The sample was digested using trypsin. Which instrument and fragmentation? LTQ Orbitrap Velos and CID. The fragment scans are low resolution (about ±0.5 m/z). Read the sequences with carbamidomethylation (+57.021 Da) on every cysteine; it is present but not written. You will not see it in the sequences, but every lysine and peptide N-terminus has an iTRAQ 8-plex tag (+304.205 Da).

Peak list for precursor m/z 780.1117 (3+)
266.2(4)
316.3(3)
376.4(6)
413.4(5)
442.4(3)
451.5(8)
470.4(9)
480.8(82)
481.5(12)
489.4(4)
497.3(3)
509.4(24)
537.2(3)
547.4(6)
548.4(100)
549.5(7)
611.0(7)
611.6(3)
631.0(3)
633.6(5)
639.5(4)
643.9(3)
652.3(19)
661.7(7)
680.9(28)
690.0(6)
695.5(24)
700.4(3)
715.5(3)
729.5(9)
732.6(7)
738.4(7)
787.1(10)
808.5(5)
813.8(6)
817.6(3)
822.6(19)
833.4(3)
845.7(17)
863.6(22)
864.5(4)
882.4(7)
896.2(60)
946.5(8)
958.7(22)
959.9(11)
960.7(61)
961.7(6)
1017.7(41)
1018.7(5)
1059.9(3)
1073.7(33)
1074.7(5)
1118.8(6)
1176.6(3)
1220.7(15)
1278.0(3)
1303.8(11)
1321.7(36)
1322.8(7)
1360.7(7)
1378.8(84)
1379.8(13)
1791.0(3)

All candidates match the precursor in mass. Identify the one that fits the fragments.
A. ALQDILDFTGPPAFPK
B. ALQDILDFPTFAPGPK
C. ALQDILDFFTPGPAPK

A fits best.

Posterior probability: 99%
Ions assigned: 451.5 y(1) +K, 548.4 y(2) +P, 695.5 y(3) +F, 863.6 y(5) +PA, 960.7 y(6) +P, 480.8 y(6)²⁺, 1017.7 y(7) +G, 509.4 y(7)²⁺, 1118.8 y(8) +T, 633.6 y(9)²⁺ +F, 376.4 b(1) +A, 489.4 b(2) +L, 732.6 b(4) +QD, 958.7 b(6) +IL, 1073.7 b(7) +D, 1220.7 b(8) +F, 611.0 b(8)²⁺, 1321.7 b(9) +T, 661.7 b(9)²⁺, 1378.8 b(10) +G, 690.0 b(10)²⁺, 787.1 b(12)²⁺ +PP, 822.6 b(13)²⁺ +A, 1791.0 b(14) +F, 896.2 b(14)²⁺, 715.5 b(4)-NH3, 1303.8 b(9)-H2O, 652.3 b(9)-H2O²⁺, 1360.7 b(10)-H2O, 680.9 b(10)-H2O²⁺, 729.5 b(11)-H2O²⁺, 817.6 a(5), 845.7 b(5) or y(5)-H2O, 549.5 y(2) 13C, 864.5 y(5) 13C, 961.7 y(6) 13C, 1018.7 y(7) 13C, 1074.7 b(7) 13C, 1322.8 b(9) 13C, 1379.8 b(10) 13C